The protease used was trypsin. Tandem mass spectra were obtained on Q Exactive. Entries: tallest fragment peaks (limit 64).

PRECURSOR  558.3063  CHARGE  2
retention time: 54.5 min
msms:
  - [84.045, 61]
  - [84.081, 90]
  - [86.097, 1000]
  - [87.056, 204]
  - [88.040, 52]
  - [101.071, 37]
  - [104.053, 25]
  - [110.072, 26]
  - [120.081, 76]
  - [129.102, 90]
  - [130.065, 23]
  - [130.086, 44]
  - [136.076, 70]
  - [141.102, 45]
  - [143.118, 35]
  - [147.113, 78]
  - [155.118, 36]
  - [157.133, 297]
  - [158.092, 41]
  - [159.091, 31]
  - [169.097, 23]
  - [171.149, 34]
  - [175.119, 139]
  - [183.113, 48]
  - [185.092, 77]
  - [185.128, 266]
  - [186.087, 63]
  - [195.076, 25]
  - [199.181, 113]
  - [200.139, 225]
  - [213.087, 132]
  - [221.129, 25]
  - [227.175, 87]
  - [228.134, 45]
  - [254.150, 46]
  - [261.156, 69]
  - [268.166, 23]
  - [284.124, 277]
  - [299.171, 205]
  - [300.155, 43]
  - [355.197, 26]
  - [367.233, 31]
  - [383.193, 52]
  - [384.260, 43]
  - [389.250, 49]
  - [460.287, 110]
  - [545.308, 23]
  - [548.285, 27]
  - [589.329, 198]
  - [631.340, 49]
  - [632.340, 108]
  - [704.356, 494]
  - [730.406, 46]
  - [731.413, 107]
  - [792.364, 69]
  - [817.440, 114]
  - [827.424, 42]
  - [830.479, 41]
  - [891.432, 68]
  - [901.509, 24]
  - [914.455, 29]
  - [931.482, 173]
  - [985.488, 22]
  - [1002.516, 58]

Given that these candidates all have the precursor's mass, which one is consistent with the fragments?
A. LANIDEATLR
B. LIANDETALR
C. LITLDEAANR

A. b and y ion matches: 10 for A, 6 for B and 3 for C.

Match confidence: 99%
What each peak is: y1 = 175.119 | y3 = 389.250 | y4 = 460.287 | y5 = 589.329 | y6 = 704.356 | y7 = 817.440 | y8 = 931.482 | y9 = 1002.516 | b2 = 185.128 | b3 = 299.171 | y1-NH3 = 158.092 | y8-NH3 = 914.455 | y9-NH3 = 985.488 | a2 = 157.133 | int. AN = 186.087 | int. NI-CO = 200.139 | int. NI = 228.134 | imm(E-H2O) = 84.045 | imm(L/I) = 86.097 | imm(N) = 87.056 | imm(D) = 88.040
Probably co-isolated: DPAVVGELANK, 2+, precursor 556.80. Ions: y1 = 147.113 | b2 = 213.087 | y2 = 261.156 | b3 = 284.124 | b4 = 383.193 | y6 = 631.340 | y7 = 730.406